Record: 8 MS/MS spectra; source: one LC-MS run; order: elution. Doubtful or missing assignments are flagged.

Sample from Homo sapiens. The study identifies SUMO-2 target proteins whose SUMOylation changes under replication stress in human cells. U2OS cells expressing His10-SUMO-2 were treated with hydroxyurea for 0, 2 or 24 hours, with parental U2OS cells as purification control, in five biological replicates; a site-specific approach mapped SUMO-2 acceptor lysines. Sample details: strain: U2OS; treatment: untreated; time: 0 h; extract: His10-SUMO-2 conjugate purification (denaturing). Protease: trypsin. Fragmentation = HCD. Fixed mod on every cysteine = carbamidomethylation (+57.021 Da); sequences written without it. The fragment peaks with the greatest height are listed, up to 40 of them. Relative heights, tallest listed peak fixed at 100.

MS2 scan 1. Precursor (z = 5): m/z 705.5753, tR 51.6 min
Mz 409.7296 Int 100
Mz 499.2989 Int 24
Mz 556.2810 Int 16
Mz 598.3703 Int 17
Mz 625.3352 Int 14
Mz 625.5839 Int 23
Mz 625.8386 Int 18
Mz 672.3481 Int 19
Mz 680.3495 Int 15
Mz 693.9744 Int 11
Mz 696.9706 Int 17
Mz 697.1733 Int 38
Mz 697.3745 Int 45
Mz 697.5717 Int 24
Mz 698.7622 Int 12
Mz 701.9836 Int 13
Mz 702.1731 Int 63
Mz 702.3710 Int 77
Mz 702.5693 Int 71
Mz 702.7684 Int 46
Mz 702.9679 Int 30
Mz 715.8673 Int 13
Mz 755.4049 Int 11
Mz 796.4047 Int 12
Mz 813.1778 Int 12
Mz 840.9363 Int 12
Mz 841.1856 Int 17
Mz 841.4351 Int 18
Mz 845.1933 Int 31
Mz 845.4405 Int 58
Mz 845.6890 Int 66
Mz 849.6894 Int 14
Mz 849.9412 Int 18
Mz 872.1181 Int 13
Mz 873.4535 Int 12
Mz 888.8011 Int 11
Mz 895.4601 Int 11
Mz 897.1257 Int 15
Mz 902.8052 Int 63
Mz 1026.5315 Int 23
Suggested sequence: (carb)-RSVLVNQADLQSARPRAETKPTEDLRSWEK [0.60]
Precursor neutral mass: 3522.840 Da
Identified fragments:
| m/z | ion |
|---|---|
| 409.7296 | y6^2+ |
| 845.4405 | y14^2+ |
| 895.4601 | y23^3+ |
| 499.2989 | b4 |
| 598.3703 | b5 |
| 1026.5315 | b9 |
| 755.4049 | b20^3+ |
| 902.8052 | b24^3+ |
| 625.3352 | b11-H2O^2+ |
| 625.8386 | b11-NH3^2+ |
| 701.9836 | precursor-H2O^5+ |
| 702.1731 | precursor-NH3^5+ |
| 702.3710 | precursor-NH3^5+ M+1 |
| 702.5693 | precursor-NH3^5+ M+2 |
| 702.7684 | precursor-NH3^5+ M+3 |

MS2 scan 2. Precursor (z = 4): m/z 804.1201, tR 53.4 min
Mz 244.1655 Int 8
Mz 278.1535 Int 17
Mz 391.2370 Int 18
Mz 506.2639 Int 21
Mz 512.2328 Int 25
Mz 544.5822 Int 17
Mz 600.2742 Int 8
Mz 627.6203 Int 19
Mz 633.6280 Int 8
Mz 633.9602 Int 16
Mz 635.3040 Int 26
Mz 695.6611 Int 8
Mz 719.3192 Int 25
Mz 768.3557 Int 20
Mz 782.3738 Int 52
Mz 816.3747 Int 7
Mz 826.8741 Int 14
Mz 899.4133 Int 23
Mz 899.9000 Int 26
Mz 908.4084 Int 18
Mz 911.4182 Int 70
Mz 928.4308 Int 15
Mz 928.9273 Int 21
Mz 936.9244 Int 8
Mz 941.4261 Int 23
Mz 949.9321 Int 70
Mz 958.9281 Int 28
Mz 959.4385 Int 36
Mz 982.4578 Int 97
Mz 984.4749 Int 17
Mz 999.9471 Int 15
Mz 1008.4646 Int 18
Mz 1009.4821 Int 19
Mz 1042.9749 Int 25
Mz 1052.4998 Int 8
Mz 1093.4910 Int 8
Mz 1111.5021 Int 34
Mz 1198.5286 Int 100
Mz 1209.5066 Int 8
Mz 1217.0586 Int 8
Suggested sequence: ASAPYNHHGSRDSGPPPSTVSEAEFEDIMK [0.90]
Monoisotopic mass: 3212.4469 Da | Precursor mass error: +1.4 ppm | Precursor neutral mass: 3212.451 Da | Order not shown by the fragments: A1-G14, P17-S18, M29-K30
Identified fragments:
| m/z | ion |
|---|---|
| 278.1535 | y2 |
| 391.2370 | y3 |
| 506.2639 | y4 |
| 635.3040 | y5 |
| 782.3738 | y6 |
| 911.4182 | y7 |
| 982.4578 | y8 |
| 1111.5021 | y9 |
| 1198.5286 | y10 |
| 719.3192 | b14^2+ |
| 512.2328 | b15^3+ |
| 816.3747 | b16^2+ |
| 544.5822 | b16^3+ |
| 908.4084 | b18^2+ |
| 958.9281 | b19^2+ |
| 1008.4646 | b20^2+ |
| 768.3557 | b23^3+ |
| 1093.4910 | y9-H2O |
| 899.4133 | b18-H2O^2+ |
| 899.9000 | b18-NH3^2+ |
| 949.9321 | b19-H2O^2+ |
| 999.9471 | b20-NH3^2+ |
| 1042.9749 | b21-H2O^2+ |

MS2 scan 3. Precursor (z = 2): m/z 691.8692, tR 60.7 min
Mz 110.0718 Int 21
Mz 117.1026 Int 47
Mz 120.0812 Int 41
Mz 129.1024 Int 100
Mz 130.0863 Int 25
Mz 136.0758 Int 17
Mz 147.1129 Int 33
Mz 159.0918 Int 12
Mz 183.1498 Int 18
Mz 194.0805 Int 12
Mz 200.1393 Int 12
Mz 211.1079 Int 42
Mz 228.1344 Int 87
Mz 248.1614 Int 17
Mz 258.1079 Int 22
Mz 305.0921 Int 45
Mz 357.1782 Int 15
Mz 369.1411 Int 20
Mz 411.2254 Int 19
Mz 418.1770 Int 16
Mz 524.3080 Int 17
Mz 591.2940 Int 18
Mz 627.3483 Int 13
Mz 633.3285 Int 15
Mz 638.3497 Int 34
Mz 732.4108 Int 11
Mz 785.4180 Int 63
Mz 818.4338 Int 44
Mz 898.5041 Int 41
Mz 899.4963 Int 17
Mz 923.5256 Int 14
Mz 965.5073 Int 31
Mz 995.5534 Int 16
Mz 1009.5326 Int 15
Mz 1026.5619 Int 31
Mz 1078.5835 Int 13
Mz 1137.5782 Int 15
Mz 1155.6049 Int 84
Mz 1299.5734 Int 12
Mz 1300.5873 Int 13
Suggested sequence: VQEQIFNLYTK [0.99]
Monoisotopic mass: 1381.7242 Da | Precursor mass error: -0.2 ppm | Precursor neutral mass: 1381.724 Da | Order not shown by the fragments: V1-Q2
Identified fragments:
| m/z | ion |
|---|---|
| 147.1129 | y1 |
| 248.1614 | y2 |
| 411.2254 | y3 |
| 524.3080 | y4 |
| 638.3497 | y5 |
| 785.4180 | y6 |
| 898.5041 | y7 |
| 1026.5619 | y8 |
| 1155.6049 | y9 |
| 228.1344 | b2 |
| 357.1782 | b3 |
| 129.1024 | y1-H2O |
| 130.0863 | y1-NH3 |
| 1009.5326 | y8-NH3 |
| 633.3285 | y10-H2O^2+ |
| 211.1079 | b2-NH3 |
| 200.1393 | a2 |
| 258.1079 | int QE |
| 120.0812 | immonium F |
| 136.0758 | immonium Y |

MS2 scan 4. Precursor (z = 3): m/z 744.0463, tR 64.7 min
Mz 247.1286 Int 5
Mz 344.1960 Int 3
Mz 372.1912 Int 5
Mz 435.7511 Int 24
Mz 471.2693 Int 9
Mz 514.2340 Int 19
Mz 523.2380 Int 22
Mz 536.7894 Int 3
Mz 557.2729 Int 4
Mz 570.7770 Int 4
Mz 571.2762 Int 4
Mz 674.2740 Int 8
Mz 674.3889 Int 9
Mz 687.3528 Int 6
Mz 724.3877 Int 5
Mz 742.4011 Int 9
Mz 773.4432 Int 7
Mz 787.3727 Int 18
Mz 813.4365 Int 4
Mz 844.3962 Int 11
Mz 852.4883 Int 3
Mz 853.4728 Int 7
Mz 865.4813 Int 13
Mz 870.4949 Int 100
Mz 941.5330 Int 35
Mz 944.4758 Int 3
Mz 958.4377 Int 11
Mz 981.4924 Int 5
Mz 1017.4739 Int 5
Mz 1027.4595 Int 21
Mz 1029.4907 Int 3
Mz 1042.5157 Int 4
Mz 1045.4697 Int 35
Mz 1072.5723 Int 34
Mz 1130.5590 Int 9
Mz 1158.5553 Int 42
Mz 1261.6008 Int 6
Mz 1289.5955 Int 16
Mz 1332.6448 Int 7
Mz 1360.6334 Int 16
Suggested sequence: (pyro)-QRENYLGNSLMAPVGRWQK [0.99]
Monoisotopic mass: 2229.1113 Da | Precursor mass error: +2.6 ppm | Precursor neutral mass: 2229.117 Da | Order not shown by the fragments: Q1-L6, V14-Q18
Identified fragments:
| m/z | ion |
|---|---|
| 773.4432 | y6 |
| 870.4949 | y7 |
| 435.7511 | y7^2+ |
| 941.5330 | y8 |
| 471.2693 | y8^2+ |
| 1072.5723 | y9 |
| 536.7894 | y9^2+ |
| 787.3727 | b6 |
| 844.3962 | b7 |
| 958.4377 | b8 |
| 1045.4697 | b9 |
| 523.2380 | b9^2+ |
| 1158.5553 | b10 |
| 1289.5955 | b11 |
| 1360.6334 | b12 |
| 1042.5157 | b18^2+ |
| 853.4728 | y7-NH3 |
| 1027.4595 | b9-H2O |
| 514.2340 | b9-H2O^2+ |
| 570.7770 | b10-H2O^2+ |
| 1017.4739 | a9 |
| 1130.5590 | a10 |
| 1261.6008 | a11 |
| 1332.6448 | a12 |
| 724.3877 | int PVGRWQ |
| 571.2762 | b10-H2O^2+ M+1 |

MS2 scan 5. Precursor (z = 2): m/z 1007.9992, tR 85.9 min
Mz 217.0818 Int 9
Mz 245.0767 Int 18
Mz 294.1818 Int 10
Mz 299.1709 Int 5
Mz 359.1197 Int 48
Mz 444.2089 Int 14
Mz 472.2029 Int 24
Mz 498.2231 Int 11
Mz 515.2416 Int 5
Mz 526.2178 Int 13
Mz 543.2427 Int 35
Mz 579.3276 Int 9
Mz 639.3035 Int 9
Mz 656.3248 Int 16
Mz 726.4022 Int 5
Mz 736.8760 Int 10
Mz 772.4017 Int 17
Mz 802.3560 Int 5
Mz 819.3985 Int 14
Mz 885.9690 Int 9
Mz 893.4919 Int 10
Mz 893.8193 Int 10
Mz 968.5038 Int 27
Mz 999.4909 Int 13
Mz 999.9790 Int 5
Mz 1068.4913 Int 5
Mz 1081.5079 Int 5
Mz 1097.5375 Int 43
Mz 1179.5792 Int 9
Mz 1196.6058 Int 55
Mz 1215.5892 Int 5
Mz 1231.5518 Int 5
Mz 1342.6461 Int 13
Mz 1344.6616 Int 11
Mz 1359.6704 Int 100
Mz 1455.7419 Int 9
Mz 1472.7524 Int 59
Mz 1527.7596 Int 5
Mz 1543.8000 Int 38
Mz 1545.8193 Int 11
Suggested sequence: DENLALYVENQFREFK [0.99]
Monoisotopic mass: 2013.9796 Da | Precursor mass error: +2.1 ppm | Precursor neutral mass: 2013.984 Da | Order not shown by the fragments: D1-E2, N10-Q11, R13-E14, F15-K16
Identified fragments:
| m/z | ion |
|---|---|
| 294.1818 | y2 |
| 579.3276 | y4 |
| 726.4022 | y5 |
| 968.5038 | y7 |
| 1097.5375 | y8 |
| 1196.6058 | y9 |
| 1359.6704 | y10 |
| 1472.7524 | y11 |
| 736.8760 | y11^2+ |
| 1543.8000 | y12 |
| 772.4017 | y12^2+ |
| 885.9690 | y14^2+ |
| 245.0767 | b2 |
| 359.1197 | b3 |
| 472.2029 | b4 |
| 543.2427 | b5 |
| 656.3248 | b6 |
| 819.3985 | b7 |
| 1179.5792 | y9-NH3 |
| 1342.6461 | y10-NH3 |
| 1455.7419 | y11-NH3 |
| 526.2178 | b5-NH3 |
| 639.3035 | b6-NH3 |
| 802.3560 | b7-NH3 |
| 217.0818 | a2 |
| 444.2089 | a4 |
| 999.4909 | precursor-NH3^2+ |
| 299.1709 | int NLA |

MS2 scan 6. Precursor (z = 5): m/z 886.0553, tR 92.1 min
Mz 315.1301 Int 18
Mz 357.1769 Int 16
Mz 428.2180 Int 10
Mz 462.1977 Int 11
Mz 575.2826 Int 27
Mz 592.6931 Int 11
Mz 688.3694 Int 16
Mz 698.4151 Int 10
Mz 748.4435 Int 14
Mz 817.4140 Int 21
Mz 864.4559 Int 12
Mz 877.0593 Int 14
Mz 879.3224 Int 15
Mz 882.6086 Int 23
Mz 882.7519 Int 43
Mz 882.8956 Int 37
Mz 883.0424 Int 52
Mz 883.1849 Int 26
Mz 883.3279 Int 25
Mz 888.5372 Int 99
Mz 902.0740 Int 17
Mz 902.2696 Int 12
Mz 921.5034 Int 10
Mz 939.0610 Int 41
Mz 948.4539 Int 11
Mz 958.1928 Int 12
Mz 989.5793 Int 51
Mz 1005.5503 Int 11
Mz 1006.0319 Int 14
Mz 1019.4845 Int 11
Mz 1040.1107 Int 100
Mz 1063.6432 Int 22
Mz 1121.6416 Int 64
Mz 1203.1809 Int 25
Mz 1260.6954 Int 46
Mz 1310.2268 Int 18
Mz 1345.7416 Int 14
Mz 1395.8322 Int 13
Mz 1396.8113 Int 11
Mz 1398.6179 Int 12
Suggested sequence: INEAFIEMATTEDAQAAVDYYTTTPALVFGKPVRVHLSQK at M+1 [0.85]
Monoisotopic mass: 4424.2362 Da | Precursor neutral mass: 4425.240 Da (M+1 peak) | Order not shown by the fragments: I1-E3, T10-A16, P25-V28, F29-K31, P32-K40
Identified fragments:
| m/z | ion |
|---|---|
| 1063.6432 | y9 |
| 1395.8322 | y12 |
| 698.4151 | y12^2+ |
| 888.5372 | y16^2+ |
| 592.6931 | y16^3+ |
| 939.0610 | y17^2+ |
| 989.5793 | y18^2+ |
| 1040.1107 | y19^2+ |
| 1121.6416 | y20^2+ |
| 1203.1809 | y21^2+ |
| 1260.6954 | y22^2+ |
| 1310.2268 | y23^2+ |
| 1345.7416 | y24^2+ |
| 357.1769 | b3 |
| 428.2180 | b4 |
| 575.2826 | b5 |
| 688.3694 | b6 |
| 817.4140 | b7 |
| 948.4539 | b8 |
| 1019.4845 | b9 |
| 315.1301 | int NEA |
| 462.1977 | int NEAF |

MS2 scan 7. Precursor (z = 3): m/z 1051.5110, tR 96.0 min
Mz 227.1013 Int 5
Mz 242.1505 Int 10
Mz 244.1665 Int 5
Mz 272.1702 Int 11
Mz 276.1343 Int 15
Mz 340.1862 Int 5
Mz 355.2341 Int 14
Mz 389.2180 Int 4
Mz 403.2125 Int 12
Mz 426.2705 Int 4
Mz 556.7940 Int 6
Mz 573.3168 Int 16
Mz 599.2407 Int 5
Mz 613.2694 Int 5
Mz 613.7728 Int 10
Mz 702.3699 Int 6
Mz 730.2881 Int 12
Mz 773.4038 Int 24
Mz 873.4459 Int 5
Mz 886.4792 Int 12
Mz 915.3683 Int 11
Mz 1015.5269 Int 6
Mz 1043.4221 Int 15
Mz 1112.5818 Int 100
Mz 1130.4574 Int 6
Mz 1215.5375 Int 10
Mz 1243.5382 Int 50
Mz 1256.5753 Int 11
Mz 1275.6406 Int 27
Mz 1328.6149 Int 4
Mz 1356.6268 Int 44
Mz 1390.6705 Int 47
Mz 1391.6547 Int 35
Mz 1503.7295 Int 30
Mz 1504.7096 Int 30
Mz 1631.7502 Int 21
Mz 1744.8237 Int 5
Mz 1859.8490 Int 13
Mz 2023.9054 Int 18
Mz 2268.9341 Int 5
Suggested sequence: Q(deam)RDSEMGQQSLLFQIDYPEIAEGIMPR [0.50] / QRDSEMGQQSLLFQIDYPEIAEGIMPR at M+1 [0.30]
A deamidated peptide is hard to tell from a heavier isotope of the unmodified one.
Precursor neutral mass: 3151.511 Da
Identified fragments (first sequence):
| m/z | ion |
|---|---|
| 272.1702 | y2 |
| 403.2125 | y3 |
| 573.3168 | y5 |
| 702.3699 | y6 |
| 773.4038 | y7 |
| 886.4792 | y8 |
| 1015.5269 | y9 |
| 1112.5818 | y10 |
| 556.7940 | y10^2+ |
| 1275.6406 | y11 |
| 1390.6705 | y12 |
| 1503.7295 | y13 |
| 599.2407 | b5-H2O |
| 730.2881 | b6-H2O |
| 915.3683 | b8-H2O |
| 1043.4221 | b9-H2O |
| 1130.4574 | b10-H2O |
| 1243.5382 | b11-H2O |
| 1356.6268 | b12-H2O |
| 1631.7502 | b14-H2O |
| 1744.8237 | b15-H2O |
| 1859.8490 | b16-H2O |
| 2023.9054 | b17-NH3 |
| 227.1013 | int PE |
| 242.1505 | int QI |
| 276.1343 | int FQ |
| 340.1862 | int PEI |
| 389.2180 | int LFQ |

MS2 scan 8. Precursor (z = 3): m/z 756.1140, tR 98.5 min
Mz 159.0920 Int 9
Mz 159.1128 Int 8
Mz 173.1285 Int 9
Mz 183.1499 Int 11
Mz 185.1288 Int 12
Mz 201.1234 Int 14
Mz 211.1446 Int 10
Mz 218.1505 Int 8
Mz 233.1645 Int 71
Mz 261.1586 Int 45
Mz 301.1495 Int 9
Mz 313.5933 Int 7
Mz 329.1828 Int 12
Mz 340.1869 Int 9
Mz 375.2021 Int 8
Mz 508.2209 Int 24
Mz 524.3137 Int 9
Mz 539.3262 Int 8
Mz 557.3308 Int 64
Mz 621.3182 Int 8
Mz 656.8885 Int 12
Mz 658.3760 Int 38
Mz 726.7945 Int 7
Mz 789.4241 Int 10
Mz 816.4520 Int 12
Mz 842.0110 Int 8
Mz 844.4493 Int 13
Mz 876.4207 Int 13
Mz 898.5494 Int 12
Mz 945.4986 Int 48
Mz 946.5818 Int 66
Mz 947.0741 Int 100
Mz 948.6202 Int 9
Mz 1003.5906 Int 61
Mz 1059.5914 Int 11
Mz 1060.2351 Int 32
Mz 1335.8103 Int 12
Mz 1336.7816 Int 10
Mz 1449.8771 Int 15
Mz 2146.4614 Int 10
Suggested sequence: LFNPLIRLQLLTWTPLEAK [0.90]
Monoisotopic mass: 2265.3249 Da | Precursor mass error: -2.1 ppm | Precursor neutral mass: 2265.320 Da | Order not shown by the fragments: L1-F2, P4-L11, P15-E17, A18-K19
Identified fragments:
| m/z | ion |
|---|---|
| 218.1505 | y2 |
| 557.3308 | y5 |
| 658.3760 | y6 |
| 844.4493 | y7 |
| 945.4986 | y8 |
| 946.5818 | y16^2+ |
| 1003.5906 | y17^2+ |
| 261.1586 | b2 |
| 375.2021 | b3 |
| 201.1234 | y2-NH3 |
| 329.1828 | y3-H2O |
| 539.3262 | y5-H2O |
| 233.1645 | a2 |
| 183.1499 | int PL-CO |
| 211.1446 | int PL |
| 340.1869 | int PLE |
| 159.0920 | immonium W |